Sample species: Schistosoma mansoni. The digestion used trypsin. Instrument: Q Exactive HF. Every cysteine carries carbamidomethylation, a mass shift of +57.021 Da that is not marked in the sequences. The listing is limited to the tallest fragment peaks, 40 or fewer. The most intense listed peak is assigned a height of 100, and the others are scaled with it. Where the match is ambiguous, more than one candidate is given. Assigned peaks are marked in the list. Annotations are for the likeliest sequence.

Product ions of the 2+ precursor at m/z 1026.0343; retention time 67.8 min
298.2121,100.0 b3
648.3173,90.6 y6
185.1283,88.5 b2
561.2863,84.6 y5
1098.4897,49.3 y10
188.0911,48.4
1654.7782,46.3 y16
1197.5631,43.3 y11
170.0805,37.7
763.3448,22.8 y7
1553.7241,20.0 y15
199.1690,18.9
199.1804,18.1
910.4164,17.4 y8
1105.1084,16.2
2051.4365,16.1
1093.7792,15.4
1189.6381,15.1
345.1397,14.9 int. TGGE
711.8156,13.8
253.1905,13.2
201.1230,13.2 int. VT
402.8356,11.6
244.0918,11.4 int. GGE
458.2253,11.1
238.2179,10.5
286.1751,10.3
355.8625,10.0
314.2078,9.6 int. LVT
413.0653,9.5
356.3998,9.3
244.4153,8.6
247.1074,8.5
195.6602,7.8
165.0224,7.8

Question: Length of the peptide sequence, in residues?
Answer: Peptide length = 20 residues.

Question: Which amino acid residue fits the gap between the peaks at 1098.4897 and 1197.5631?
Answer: The spacing comes out at 99.0734. That corresponds to valine (V), residue mass 99.0684.

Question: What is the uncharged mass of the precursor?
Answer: 2050.054 Da, from (m/z − 1.00728) × 2.

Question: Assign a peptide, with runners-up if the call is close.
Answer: LALVTGGEIVSTFDSPETSK (90%)

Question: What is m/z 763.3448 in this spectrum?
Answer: m/z 763.3448 is due to y7, that is, the last 7 residues (DSPETSK), charge 1+.

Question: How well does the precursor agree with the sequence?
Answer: The expected m/z is 1026.0308, making the error +3.4 ppm.